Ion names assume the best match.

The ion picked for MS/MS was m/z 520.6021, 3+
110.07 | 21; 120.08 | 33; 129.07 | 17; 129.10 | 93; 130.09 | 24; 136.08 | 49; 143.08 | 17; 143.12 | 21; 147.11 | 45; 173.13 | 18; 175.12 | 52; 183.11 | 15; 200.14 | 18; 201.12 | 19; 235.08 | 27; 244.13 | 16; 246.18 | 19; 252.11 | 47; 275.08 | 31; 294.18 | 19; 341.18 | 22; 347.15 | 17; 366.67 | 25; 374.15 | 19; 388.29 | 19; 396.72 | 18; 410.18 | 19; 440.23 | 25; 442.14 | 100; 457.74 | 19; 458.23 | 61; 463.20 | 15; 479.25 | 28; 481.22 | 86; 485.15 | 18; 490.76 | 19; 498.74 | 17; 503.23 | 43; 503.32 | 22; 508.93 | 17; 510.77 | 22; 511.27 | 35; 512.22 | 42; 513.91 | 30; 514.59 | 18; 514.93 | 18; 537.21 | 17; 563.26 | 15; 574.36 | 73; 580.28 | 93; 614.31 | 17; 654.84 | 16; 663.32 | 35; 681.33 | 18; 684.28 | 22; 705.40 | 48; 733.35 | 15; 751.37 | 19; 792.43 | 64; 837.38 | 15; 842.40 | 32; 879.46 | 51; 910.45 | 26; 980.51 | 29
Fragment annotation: y1 = 147.11; y3 = 388.29; y4 = 503.32; y5 = 574.36; y6 = 705.40; y7 = 792.43; y7++ = 396.72; y8 = 879.46; y8++ = 440.23; y9 = 980.51; y9++ = 490.76; y13++ = 654.84; b2 = 252.11; b4 = 410.18; b5 = 481.22; b6 = 580.28; b7 = 681.33; b7++ = 341.18; y1-H2O = 129.10; y1-NH3 = 130.09; b2-NH3 = 235.08; b5-H2O = 463.20; b6-NH3 = 563.26; b7-H2O = 663.32; b9-H2O = 837.38; prec-NH3+++ = 514.93; int. VT-CO = 173.13; int. VT-H2O = 183.11; int. VT = 201.12; int. DK = 244.13; Imm-H = 110.07
Candidate: NHGTAVTSSMADKLK
Est. probability: 99%
Mods: none; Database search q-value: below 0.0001; Measured neutral mass: 1558.784 Da

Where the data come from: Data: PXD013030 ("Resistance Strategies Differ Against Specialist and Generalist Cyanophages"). Recorded for this sample: organism: Synechococcus; treatment: cyanophage infection. The digestion used trypsin. Which instrument and fragmentation? Q Exactive and HCD.